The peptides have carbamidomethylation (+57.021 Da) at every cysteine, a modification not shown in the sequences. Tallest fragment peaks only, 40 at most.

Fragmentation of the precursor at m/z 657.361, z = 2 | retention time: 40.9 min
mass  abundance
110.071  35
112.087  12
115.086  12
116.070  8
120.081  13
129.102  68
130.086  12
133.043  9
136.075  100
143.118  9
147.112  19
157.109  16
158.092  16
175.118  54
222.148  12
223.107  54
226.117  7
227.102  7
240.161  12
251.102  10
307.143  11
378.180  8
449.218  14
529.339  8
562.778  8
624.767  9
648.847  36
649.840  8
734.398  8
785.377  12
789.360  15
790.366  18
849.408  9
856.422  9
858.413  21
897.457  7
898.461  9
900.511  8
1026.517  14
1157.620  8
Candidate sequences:
1) RQELEQ[Deamidated]ALGIR: probable
PTMs: deamidation on Q6
Monoisotopic mass: 1312.7099 Da
Explained intensity: 25%
Backbone bonds with an ion: 5 of 10
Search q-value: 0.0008
From protein: SWI/SNF-related matrix-associated actin-dependent regulator of chromatin subfamily D member 1 (SMARCD1, Q96GM5)
Position in protein: 503-513
Protein's organism: Homo sapiens
Observed mass: 1312.707 Da
Order taken from the database: Q2-E3, L4-Q6, A7-G9
Annotated peaks: {"y1": 175.118, "y5": 529.339, "y8": 900.511, "y10": 1157.620, "b6": 785.377, "b9": 1026.517, "y1-18": 157.109, "y1-17": 158.092, "precursor-17^2": 648.847, "Imm-R-17": 112.087}

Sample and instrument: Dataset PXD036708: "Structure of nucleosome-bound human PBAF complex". The origin of the sample is Homo sapiens. Experimental condition: strain: Expi293F; material: purified recombinant PBAF complex bound to acetylated nucleosome; treatment: DSS cross-linking with ADP-BeF3. The proteins had been digested by trypsin. Mass spectrometer: Q Exactive. Fragmentation method: HCD.